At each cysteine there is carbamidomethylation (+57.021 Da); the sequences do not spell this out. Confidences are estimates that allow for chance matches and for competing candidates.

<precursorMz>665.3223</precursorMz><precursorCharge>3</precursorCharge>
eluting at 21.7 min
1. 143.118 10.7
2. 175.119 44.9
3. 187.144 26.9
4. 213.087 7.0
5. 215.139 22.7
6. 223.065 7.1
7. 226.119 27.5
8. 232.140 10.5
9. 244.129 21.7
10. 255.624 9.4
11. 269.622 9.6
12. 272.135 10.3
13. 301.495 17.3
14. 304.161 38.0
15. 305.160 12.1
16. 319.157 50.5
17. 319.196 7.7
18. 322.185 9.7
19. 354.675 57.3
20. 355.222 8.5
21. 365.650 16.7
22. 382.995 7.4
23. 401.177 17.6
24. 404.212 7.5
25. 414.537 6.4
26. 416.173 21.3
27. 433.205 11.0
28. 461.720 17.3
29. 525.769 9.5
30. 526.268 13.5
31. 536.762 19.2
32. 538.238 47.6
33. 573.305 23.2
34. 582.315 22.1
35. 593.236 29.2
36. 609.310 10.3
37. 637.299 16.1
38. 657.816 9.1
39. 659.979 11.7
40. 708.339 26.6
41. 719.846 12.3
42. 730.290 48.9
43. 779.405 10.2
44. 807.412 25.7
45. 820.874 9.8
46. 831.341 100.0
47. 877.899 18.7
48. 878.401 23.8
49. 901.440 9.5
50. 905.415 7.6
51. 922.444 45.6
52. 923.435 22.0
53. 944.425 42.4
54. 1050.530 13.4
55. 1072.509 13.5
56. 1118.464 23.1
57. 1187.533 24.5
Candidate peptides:
1. RDEHVAVDKITHCEER, 99%
Modifications: only the fixed ones
Formula: C81H132N28O29S
Calculated mass: 1992.9436 Da
Precursor error: +0.8 ppm
Cleavages seen: 14 of 15
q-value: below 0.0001
Order not fixed by the main ion series: R1-D2
Annotation:
831.341	y6
354.675	b6²⁺
319.157	b5²⁺
730.290	y5
538.238	b4
922.444	b8
175.119	y1
944.425	y7
304.161	y2
593.236	y4
187.144	int(IT-CO)
708.339	b6
807.412	b7
1187.533	y9
573.305	b10-H2O²⁺
215.139	int(IT)
582.315	b10²⁺
244.129	int(DK)
416.173	y6²⁺
536.762	y8²⁺
401.177	b3
461.720	b8²⁺
365.650	y5²⁺
637.299	b5
1072.509	y8
1050.530	b9
719.846	y12-H2O²⁺
433.205	y3
272.135	b2
609.310	a5
269.622	b4²⁺
525.769	b9²⁺
905.415	b8-NH3
404.212	b7²⁺

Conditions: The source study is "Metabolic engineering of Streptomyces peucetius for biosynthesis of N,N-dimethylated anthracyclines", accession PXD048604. Biological source: Streptomyces peucetius subsp. caesius. The protease here was trypsin. MS instrument: Q Exactive HF | fragmentation: HCD.